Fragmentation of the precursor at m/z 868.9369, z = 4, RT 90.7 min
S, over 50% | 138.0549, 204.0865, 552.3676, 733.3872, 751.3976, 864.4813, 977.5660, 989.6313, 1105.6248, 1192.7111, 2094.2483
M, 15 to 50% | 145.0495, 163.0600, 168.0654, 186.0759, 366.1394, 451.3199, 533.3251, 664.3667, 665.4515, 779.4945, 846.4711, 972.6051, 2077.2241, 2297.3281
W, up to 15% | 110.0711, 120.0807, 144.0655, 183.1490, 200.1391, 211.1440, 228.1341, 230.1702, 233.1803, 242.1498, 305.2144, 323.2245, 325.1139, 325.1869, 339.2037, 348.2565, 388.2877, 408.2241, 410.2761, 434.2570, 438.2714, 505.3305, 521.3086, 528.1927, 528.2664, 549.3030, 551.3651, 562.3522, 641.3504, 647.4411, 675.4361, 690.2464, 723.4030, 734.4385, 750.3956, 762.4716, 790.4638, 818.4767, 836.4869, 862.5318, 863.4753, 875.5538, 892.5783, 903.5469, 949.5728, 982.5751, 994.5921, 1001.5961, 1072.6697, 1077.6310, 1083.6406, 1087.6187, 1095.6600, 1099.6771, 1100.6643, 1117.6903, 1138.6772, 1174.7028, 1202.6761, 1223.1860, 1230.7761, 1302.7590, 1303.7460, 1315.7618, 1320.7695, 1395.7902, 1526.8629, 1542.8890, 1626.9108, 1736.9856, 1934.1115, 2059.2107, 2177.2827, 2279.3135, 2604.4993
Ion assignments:
138.05 oxonium HexNAc fragment
144.07 oxonium HexNAc fragment
168.07 oxonium HexNAc-2H2O
183.15 PL-CO internal
186.08 oxonium HexNAc-H2O
200.14 LN-CO internal
204.09 oxonium HexNAc
211.14 PL internal
228.13 LN internal
242.15 LQ internal
305.21 cleaved tag
325.19 PLN internal
339.20 LQP internal
366.14 oxonium HexHexNAc
434.26 b1
438.27 PLNI internal
451.32 y1
505.33 a2
528.19 oxonium Hex2HexNAc
533.33 b2
552.37 y2
647.44 y3-H2O
664.37 b3
665.45 y3
723.40 a4
733.39 b4-H2O
751.40 b4
762.47 y4-NH3
779.49 y4
836.49 a5
846.47 b5-H2O
864.48 b5
875.55 y5-NH3
892.58 y5
949.57 a6
972.61 y6-NH3
977.57 b6
989.63 y6
1077.63 a7
1087.62 b7-H2O
1099.68 y7-H2O
1100.66 y7-NH3
1105.62 b7
1117.69 y7
1202.68 b8
1230.78 y8
1315.76 b9
1542.89 b11
1626.91 b12-NH3
2094.25 Y0
2297.33 Y1
Putative peptide: (+304.21)-EVMSLLQPLN(+1378.48)ITK(+304.21) (confidence 0.90)
Protein's organism: Rattus norvegicus
Precursor neutral mass: 3471.718 Da

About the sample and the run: Derived from Rattus norvegicus. The protease here was trypsin. Instrument for these spectra: Q Exactive HF.